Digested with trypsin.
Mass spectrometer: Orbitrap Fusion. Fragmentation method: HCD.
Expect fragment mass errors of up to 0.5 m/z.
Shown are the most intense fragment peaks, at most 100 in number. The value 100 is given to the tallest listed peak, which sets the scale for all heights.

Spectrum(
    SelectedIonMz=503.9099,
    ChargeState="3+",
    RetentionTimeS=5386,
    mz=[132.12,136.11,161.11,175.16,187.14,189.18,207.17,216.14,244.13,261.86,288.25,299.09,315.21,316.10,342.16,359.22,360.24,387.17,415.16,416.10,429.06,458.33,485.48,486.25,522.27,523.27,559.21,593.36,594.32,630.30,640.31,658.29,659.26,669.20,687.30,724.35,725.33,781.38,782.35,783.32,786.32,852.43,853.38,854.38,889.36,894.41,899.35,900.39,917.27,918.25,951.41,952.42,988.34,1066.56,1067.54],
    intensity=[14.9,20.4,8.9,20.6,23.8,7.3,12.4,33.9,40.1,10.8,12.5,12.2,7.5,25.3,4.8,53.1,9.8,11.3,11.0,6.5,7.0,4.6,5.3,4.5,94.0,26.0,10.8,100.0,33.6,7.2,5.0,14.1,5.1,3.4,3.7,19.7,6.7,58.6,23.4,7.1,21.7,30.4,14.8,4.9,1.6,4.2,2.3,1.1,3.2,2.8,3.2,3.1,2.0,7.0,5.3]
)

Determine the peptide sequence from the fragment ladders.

The precursor's neutral mass is 1508.708 Da, given m/z 503.9099 and charge 3+.

y ladder (C-terminus first), start = water + proton (19.018):
y1 175.16: +156.14 = R
y2 288.25: +113.09 = L/I
y3 359.22: +70.97 = A
y4 522.27: +163.05 = Y
y5 593.36: +71.09 = A
y6 724.35: +130.99 = M
y7 781.38: +57.03 = G
y8 852.43: +71.05 = A
y9 951.41: +98.98 = V
y10 1066.56: +115.15 = D
From the last y ion to the whole peptide (MH+): 443.16 = an unread stretch

b series from the N-terminal end, starting value H+ (1.007):
b2 244.13: +243.12 = possibly D + K/Q, or E + N, or G + W, or R + S (order not shown)
b3 315.21: +71.08 = A
b5 559.21: +244.00 = possibly D + E, or F + P, or L/I + M, or M(+15.99) + P (order not shown)
b6 658.29: +99.08 = V
b(n) 786.32: +128.03 = possibly K/Q, or A + G (order not shown)
b(n) 917.27: +130.95 = M
b(n) 988.34: +71.07 = A

Between the cleavages of b 315.21 and y 1066.56, by the precursor mass: 128.95 = E

Result: [243.12]AEDVAGMAYALR, incomplete where a mass is shown. L stands for leucine or isoleucine, which have the same mass.

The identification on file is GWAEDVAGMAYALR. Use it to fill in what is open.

GW weighs 243.101, for the gap of 243.12.
The peptide's calculated mass is 1508.708 Da.

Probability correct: 99%
Assignments: immonium Y at 136.11, y1 at 175.16, a2 at 216.14, b2 at 244.13, y4++ at 261.86, y2 at 288.25, b3 at 315.21, y3-NH3 at 342.16, y3 at 359.22, y3 isotope at 360.24, y4 at 522.27, y4 isotope at 523.27, b5 at 559.21, y5 at 593.36, y5 isotope at 594.32, a6 at 630.30, b6-H2O at 640.31, b6 at 658.29, y6 at 724.35, y6 isotope at 725.33, y7 at 781.38, y7 isotope at 782.35, b8 at 786.32, y8 at 852.43, y8 isotope at 853.38, b9-H2O at 899.35, b9-H2O isotope at 900.39, b9 at 917.27, y9 at 951.41, b10 at 988.34, y10 at 1066.56, y10 isotope at 1067.54